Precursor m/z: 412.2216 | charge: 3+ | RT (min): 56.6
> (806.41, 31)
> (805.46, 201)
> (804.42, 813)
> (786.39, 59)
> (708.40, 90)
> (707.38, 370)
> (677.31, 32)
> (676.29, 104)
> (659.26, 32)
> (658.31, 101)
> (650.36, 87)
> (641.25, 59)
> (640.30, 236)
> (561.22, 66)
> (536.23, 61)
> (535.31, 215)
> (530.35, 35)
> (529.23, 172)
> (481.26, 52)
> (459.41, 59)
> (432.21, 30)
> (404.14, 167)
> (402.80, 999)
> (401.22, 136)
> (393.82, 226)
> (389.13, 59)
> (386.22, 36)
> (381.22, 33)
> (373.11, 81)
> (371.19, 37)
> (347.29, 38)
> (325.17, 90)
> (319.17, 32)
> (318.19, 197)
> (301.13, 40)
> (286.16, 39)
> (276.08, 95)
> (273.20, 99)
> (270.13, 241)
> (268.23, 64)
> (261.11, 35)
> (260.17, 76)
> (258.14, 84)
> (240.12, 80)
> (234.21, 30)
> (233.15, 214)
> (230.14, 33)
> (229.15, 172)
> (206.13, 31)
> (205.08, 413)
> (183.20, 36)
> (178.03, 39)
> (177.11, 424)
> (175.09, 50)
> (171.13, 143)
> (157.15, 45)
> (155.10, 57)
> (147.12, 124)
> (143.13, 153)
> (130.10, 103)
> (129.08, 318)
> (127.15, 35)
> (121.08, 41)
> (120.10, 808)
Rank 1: LGFLPGDMKEK (99%)
Chemical formula: C56H91N13O16S | Precursor error: +0.2 ppm | Explained intensity: 59% | Cleavages seen: 10 of 10 | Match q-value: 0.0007 | Order not shown by the fragments: none
Labelled peaks: 120.10 [immonium F], 129.08 [y(1)-H2O], 143.13 [a(2)], 147.12 [y(1)], 171.13 [b(2)], 258.14 [y(2)-H2O], 276.08 [y(2)], 318.19 [b(3)], 386.22 [y(3)-H2O], 393.82 [y(7)-H2O^2], 402.80 [y(7)^2], 404.14 [y(3)], 459.41 [y(8)^2], 535.31 [y(4)], 536.23 [y(4)+i], 561.22 [y(10)^2], 650.36 [y(5)], 707.38 [y(6)], 708.40 [y(6)+i], 786.39 [y(7)-H2O], 804.42 [y(7)], 805.46 [y(7)+i]

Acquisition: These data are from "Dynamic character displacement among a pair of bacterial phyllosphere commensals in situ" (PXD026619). The study's record names Rhizobium sp. Leaf68 and Sphingomonas sp. Leaf257. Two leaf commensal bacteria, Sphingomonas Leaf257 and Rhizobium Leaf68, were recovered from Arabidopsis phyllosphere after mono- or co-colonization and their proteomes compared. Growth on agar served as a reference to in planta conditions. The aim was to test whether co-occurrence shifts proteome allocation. Enzymatic digestion was performed using trypsin. Spectra were acquired by HCD fragmentation; the instrument was Orbitrap Fusion. Fragment m/z values are accurate only to about 0.5.